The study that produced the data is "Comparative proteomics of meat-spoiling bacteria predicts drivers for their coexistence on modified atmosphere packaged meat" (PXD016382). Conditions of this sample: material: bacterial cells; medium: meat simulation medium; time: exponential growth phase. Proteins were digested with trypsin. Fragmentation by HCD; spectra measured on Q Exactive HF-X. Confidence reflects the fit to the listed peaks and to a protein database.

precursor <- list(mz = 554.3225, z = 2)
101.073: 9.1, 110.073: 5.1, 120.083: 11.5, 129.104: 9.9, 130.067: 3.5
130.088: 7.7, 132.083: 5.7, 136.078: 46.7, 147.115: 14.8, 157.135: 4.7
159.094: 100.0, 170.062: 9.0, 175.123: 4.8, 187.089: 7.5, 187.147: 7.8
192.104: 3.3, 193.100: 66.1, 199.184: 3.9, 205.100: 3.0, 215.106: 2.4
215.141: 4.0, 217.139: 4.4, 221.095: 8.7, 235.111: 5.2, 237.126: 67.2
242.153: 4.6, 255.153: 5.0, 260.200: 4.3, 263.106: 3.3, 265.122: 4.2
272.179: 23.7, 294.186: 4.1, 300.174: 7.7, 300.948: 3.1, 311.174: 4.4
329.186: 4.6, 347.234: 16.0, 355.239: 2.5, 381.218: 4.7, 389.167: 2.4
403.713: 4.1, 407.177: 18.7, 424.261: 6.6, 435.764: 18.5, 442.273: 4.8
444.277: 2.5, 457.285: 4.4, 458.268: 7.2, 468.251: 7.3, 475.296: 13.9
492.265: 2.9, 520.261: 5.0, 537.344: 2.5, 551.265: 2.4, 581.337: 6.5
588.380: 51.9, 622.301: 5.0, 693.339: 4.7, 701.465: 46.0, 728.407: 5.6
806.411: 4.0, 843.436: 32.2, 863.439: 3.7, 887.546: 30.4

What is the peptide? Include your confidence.
* GYWIIQSIK (0.99)

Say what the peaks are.
y(1) (147.115) | y(2) (260.200) | y(3) (347.234) | y(4) (475.296) | y(5) (588.380) | y(6) (701.465) | y(7) (887.546) | y(7)++ (444.277) | b(2) (221.095) | b(3) (407.177) | b(4) (520.261) | y(1)-H2O (129.104) | y(1)-NH3 (130.088) | y(4)-H2O (457.285) | y(4)-NH3 (458.268) | y(7)-NH3++ (435.764) | b(3)-H2O (389.167) | a(2) (193.100) | a(4) (492.265) | int IQ (242.153) | int WI-CO (272.179) | int WI (300.174) | int IQS-H2O (311.174) | int IQS (329.186) | int IIQ (355.239) | int IIQS (442.273) | immonium Q (101.073) | immonium Y (136.078) | immonium W (159.094)

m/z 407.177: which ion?
Peak at m/z 407.177, assigned b(3): the first 3 residues (GYW), charge 1+.

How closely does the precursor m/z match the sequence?
The computed m/z is 554.3135; the error is therefore +16.3 ppm.

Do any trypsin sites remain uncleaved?
None were missed.